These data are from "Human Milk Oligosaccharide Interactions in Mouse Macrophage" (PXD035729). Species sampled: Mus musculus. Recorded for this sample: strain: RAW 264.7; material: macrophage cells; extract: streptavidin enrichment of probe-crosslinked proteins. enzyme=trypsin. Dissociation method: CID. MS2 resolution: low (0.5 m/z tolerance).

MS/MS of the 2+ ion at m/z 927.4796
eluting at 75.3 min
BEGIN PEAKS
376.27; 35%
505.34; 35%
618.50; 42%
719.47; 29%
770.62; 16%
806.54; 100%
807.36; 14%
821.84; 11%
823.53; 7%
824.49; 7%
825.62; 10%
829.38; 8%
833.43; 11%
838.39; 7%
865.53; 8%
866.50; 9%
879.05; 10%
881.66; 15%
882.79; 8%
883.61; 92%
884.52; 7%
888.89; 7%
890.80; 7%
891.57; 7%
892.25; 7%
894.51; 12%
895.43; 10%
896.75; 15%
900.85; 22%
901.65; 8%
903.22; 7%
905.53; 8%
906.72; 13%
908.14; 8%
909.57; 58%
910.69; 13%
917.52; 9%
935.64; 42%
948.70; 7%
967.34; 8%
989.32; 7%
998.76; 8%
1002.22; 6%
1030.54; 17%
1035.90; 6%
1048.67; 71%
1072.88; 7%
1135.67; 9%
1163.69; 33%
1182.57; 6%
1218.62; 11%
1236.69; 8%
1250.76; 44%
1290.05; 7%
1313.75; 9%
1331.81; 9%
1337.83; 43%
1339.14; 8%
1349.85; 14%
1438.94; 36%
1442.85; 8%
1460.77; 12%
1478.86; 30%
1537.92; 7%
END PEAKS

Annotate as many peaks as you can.
y1 +K[TMT6plex]	376.27
y2 +E	505.34
y3 +L	618.50
y4 +T	719.47
y6 +ES	935.64
y7 +L	1048.67
y8 +D	1163.69
y9 +S	1250.76
y10 +S	1337.83
y11 +T	1438.94
y12 +V	1537.92
y13 2+ +Q	833.43
b11	1135.67
b12 +T	1236.69
b13 +L	1349.85
b14 +E	1478.86
y6-H2O	917.52
b10-H2O	1030.54
b12-H2O	1218.62
b13-H2O	1331.81
b14-H2O	1460.77
a9	891.57
y5 or b8	806.54

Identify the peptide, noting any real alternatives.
{"TSQVTSSDLESTLEK[TMT6plex]": "99%"}